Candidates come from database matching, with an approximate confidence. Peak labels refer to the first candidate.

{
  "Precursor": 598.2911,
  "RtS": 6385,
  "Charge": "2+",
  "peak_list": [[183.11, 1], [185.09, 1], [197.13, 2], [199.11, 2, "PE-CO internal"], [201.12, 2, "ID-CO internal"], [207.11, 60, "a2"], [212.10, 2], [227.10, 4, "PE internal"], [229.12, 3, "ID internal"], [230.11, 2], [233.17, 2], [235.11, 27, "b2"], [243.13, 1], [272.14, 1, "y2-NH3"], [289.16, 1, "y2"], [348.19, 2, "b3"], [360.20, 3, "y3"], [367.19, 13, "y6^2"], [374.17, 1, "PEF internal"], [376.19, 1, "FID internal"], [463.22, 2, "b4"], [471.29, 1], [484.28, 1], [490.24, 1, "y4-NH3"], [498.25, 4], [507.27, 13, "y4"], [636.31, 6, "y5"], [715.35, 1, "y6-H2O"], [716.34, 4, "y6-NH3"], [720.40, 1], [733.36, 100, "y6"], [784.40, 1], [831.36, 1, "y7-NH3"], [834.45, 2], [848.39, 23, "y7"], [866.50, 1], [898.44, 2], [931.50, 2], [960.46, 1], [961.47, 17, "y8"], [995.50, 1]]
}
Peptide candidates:
* SFIDPEFANR, probability 0.99
PTMs: none
Precursor mass error: +0.6 ppm
Intensity explained: 91%
Bonds covered: 7 of 9
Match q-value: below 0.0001
Precursor neutral mass: 1194.568 Da
Residues whose order the peaks leave open: S1-F2, N9-R10

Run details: Organism of origin: Chlorobaculum tepidum TLS. Conditions of this sample: material: whole cell lysate; time: 40 hours post incubation. Peptides were generated by digestion with trypsin. Method used for fragmentation: HCD.